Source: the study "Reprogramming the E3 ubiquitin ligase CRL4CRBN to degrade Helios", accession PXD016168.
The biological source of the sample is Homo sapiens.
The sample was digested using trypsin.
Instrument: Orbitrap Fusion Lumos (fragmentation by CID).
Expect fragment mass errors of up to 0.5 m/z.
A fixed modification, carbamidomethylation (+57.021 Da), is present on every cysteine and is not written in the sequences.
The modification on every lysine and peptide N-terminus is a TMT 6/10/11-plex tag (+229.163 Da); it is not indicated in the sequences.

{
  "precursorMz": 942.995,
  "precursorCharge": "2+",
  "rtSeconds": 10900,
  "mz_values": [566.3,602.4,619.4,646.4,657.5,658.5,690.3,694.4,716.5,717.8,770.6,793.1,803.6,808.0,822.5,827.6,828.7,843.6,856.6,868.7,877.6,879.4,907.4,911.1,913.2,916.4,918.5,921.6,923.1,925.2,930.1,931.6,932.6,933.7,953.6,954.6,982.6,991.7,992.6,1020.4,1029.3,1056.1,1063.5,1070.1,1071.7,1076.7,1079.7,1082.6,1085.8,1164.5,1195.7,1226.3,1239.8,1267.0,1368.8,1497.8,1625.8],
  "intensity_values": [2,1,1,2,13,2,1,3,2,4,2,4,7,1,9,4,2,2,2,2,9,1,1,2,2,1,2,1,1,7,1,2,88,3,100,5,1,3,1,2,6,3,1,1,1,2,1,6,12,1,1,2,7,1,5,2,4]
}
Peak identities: y5 (646.4), y8 +PPL (953.6), y9 +E (1082.6), b5 (803.6), b6 +E (932.6), b9 +PPL (1239.8), b10 +E (1368.8), b11 +E (1497.8), b12 +Q (1625.8), b6 iso1 (933.7), y8 iso1 (954.6)
Peptide call: LM[Oxidation]EALEPPLEEQQI (high)
Modifications: oxidation on M2 | Elemental formula: C80[13C]4H138N17[15N]O28S | Bond coverage: 6 of 13 | Source protein: Chromosome alignment-maintaining phosphoprotein 1 (CHAMP1, Q96JM3) | Protein positions: 799-812 | Precursor neutral mass: 1883.975 Da